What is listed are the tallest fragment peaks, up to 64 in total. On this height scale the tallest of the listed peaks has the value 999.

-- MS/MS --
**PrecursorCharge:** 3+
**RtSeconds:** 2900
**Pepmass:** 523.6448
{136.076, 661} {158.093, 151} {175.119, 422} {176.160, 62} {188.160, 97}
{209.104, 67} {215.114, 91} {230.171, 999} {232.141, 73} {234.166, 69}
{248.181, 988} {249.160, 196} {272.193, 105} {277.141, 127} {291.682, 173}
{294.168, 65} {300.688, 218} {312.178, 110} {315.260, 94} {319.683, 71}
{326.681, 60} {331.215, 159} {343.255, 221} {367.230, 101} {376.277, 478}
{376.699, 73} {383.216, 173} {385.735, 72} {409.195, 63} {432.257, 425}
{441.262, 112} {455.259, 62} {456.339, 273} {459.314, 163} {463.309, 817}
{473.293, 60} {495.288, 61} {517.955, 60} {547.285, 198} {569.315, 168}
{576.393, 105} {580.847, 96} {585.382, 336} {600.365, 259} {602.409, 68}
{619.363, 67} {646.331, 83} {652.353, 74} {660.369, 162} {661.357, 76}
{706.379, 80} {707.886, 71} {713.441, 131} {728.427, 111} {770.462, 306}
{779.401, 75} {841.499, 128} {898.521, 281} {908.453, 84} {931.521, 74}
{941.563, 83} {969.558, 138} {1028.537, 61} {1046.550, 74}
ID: [+229.1629]-LIEQGAGAHSK[+229.1629] (99%)
PTMs: a TMT 6/10/11-plex tag on the N-terminus and a TMT 6/10/11-plex tag on K11; Elemental formula: C63[13C]8H119N17[15N]2O20; Theoretical neutral mass: 1567.9088 Da; Mass error: +2.4 ppm; Bonds covered: 10 of 10; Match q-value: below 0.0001; Organism: Mus musculus; Precursor neutral mass: 1567.913 Da; Order taken from the database: none
Assignments: 376.277 = y1 | 463.309 = y2 | 600.365 = y3 | 300.688 = y3^2 | 728.427 = y5 | 343.255 = b1 | 456.339 = b2 | 585.382 = b3 | 713.441 = b4 | 770.462 = b5 | 841.499 = b6 | 898.521 = b7 | 969.558 = b8 | 291.682 = y3-H2O^2 | 315.260 = a1 | 941.563 = a8 | 230.171 = tag ion

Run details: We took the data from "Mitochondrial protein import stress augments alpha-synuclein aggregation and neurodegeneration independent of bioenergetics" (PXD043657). The sample was obtained from Mus musculus. Experimental condition: material: spinal cord, Triton X-100 insoluble fraction; extract: 0.5% Triton X-100 insoluble fraction. Protein cleavage by trypsin. Spectrometer: Orbitrap Fusion Lumos.